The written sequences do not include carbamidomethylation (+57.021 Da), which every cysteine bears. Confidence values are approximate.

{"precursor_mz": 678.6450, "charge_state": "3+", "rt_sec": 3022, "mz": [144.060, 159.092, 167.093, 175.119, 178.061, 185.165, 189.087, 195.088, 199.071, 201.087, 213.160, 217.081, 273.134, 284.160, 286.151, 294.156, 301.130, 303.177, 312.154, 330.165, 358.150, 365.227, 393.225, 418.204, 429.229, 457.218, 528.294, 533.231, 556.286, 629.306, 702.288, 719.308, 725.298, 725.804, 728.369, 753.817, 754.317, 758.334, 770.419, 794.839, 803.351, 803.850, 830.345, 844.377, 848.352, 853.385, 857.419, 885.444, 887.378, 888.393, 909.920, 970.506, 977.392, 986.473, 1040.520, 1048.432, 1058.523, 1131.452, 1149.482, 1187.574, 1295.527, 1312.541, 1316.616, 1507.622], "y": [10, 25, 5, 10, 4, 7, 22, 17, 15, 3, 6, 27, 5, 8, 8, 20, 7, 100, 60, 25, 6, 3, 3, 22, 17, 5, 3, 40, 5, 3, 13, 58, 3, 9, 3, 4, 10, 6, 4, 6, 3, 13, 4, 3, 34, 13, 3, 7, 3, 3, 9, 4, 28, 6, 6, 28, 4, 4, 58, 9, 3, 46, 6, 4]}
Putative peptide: DTLVVGHYTAEEWDDQR (almost certain)
Modifications: none
Calculated mass: 2032.9126 Da
Precursor error: +0.3 ppm
Bonds covered: 15 of 16
Protein: GOLD domain-containing protein (SMACR_06179, A0A8S8ZTM1)
Neutral mass: 2032.913 Da
Annotated peaks:
175.119,y1
303.177,y2
418.204,y3
533.231,y4
719.308,y5
848.352,y6
977.392,y7
1048.432,y8
1149.482,y9
1312.541,y10
725.298,y11²⁺
753.817,y12²⁺
803.351,y13²⁺
217.081,b2
330.165,b3
429.229,b4
885.444,b8
286.151,y2-NH3
702.288,y5-NH3
830.345,y6-H2O
1295.527,y10-NH3
794.839,y13-NH3²⁺
844.377,y14-NH3²⁺
199.071,b2-H2O
312.154,b3-H2O
189.087,a2
167.093,internal-GH-CO
185.165,internal-LV-CO
195.088,internal-GH
201.087,internal-AE
213.160,internal-LV
273.134,internal-HY-CO
294.156,internal-VGH
301.130,internal-HY
358.150,internal-GHY
393.225,internal-VVGH
457.218,internal-VGHY
159.092,immonium W

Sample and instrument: Sample species: Sordaria macrospora. Conditions of this sample: strain: R19027 (wild type); genotype: wild type; genome: PRJNA391581; material: mycelium; time: 7 days; medium: BMM liquid medium; method: trypsin digestion, pH 8. Digest: trypsin.